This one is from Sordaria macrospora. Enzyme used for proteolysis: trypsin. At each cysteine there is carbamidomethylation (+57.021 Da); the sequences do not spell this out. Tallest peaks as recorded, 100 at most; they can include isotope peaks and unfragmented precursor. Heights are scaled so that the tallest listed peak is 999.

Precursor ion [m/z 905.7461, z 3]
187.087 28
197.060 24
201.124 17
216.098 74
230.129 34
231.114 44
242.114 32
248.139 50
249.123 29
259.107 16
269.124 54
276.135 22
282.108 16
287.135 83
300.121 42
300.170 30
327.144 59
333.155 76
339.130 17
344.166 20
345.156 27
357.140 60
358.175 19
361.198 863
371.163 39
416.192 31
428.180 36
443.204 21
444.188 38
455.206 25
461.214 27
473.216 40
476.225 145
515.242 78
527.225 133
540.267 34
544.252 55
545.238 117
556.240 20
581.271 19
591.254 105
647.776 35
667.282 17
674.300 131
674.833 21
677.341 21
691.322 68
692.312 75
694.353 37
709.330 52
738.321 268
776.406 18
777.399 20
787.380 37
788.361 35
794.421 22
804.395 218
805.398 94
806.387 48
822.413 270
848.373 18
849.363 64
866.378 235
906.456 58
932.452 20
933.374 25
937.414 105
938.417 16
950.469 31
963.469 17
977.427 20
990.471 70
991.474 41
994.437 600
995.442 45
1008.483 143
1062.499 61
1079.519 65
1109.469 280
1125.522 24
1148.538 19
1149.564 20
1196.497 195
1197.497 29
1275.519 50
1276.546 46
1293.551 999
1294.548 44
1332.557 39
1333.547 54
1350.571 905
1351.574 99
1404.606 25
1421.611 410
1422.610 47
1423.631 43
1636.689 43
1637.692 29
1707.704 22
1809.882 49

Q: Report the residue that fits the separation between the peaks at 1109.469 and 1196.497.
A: Measured gap 87.028 versus residue mass 87.032: a match to serine (S).

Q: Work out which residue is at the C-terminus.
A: Arginine [R].

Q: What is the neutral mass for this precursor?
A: M = (m/z − 1.00728) × 3 = 2714.216 Da.

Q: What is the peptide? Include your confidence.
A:
1) QFGQTFIWASQAGPSDGAQFDDWR (prob. 99%)

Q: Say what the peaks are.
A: int. SQ (216.10); int. TF-18 (231.11); int. GPS (242.11); a2 (248.14); int. TF (249.12); b2-17 (259.11); int. GQT-18 (269.12); b2 (276.14); int. PSD-18 (282.11); int. GQT (287.14); int. PSD (300.12); int. IW (300.17); int. WAS-18 (327.14); b3 (333.16); int. WAS (345.16); int. GPSD (357.14); y2 (361.20); int. PSDGA (428.18); b4-18 (443.20); b4-17 (444.19); b4 (461.21); int. WASQ (473.22); y3 (476.23); b5-18 (544.25); b5-17 (545.24); int. PSDGAQ (556.24); y4 (591.25); y12-17^2 (667.28); b6-18 (691.32); b6-17 (692.31); b6 (709.33); y5 (738.32); a7 (794.42); b7-18 (804.40); b7-18 13C (805.40); b7 (822.41); y6-18 (848.37); y6 (866.38); y7 (937.41); y7 13C (938.42); y8 (994.44); y8 13C (995.44); b8 (1008.48); b9-17 (1062.50); b9 (1079.52); y9 (1109.47); y10 (1196.50); y10 13C (1197.50); y11 (1293.55); y11 13C (1294.55); y12-18 (1332.56); y12-17 (1333.55); y12 (1350.57); y12 13C (1351.57); y13 (1421.61); y13 13C (1422.61); y15 (1636.69); y15 13C (1637.69)

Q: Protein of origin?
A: Streptomycin biosynthesis protein StrI (SMACR_04219, A0A8S8ZR15), residues 48 to 71.

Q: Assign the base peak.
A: The peak at m/z 1293.551 belongs to y11, i.e. the last 11 residues (PSDGAQFDDWR), charge 1+.

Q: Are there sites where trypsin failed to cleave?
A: Missed sites: 0.

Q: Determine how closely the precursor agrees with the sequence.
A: Calculated m/z 905.7456 implies an error of +0.5 ppm.